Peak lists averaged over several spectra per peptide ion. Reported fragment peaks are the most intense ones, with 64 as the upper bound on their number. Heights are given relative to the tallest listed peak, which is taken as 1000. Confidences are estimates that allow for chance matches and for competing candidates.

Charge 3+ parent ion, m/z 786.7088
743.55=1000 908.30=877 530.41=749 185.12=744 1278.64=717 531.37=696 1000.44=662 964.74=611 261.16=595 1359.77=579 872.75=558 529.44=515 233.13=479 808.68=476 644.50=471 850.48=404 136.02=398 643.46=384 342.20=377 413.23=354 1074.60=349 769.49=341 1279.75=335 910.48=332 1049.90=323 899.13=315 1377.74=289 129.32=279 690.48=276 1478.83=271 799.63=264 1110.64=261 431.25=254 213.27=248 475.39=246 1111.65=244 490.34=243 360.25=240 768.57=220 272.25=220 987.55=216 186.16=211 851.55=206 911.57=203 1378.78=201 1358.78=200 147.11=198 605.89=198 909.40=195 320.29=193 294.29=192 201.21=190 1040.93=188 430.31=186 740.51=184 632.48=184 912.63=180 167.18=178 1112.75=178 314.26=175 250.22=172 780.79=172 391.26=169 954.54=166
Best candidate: EMVALAGAHTVGFSHC[Carbamidomethyl]AEFAPR (high, 99%)
Formula: C103H156N30O30S2
Matched intensity: 51%
Cleavages seen: 15 of 21
Residues whose order the peaks leave open: E1-M2, G7-A8, G12-F13, A17-E18, F19-A20, P21-R22
Fragment assignments: 272.25 is y2 +PR, 490.34 is y4 +FA, 690.48 is y6 +AE, 850.48 is y7 +C[Carbamidomethyl], 987.55 is y8 +H, 1074.60 is y9 +S, 1278.64 is y11 +GF, 1377.74 is y12 +V, 1478.83 is y13 +T, 808.68 is y14++ +H, 872.75 is y16++ +GA, 908.30 is y17++ +A, 605.89 is y17+++, 964.74 is y18++ +L, 1000.44 is y19++ +A, 1049.90 is y20++ +V, 261.16 is b2 +EM, 360.25 is b3 +V, 431.25 is b4 +A, 743.55 is b8, 799.63 is y14-H2O++, 342.20 is b3-H2O, 413.23 is b4-H2O, 233.13 is a2, 780.79 is precursor-H2O+++, 851.55 is y7 M+1, 1279.75 is y11 M+1, 1378.78 is y12 M+1

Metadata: This sample is of Zea mays origin. Fragmentation mode: HCD. Fragment masses are of low resolution, good to about 0.5 m/z.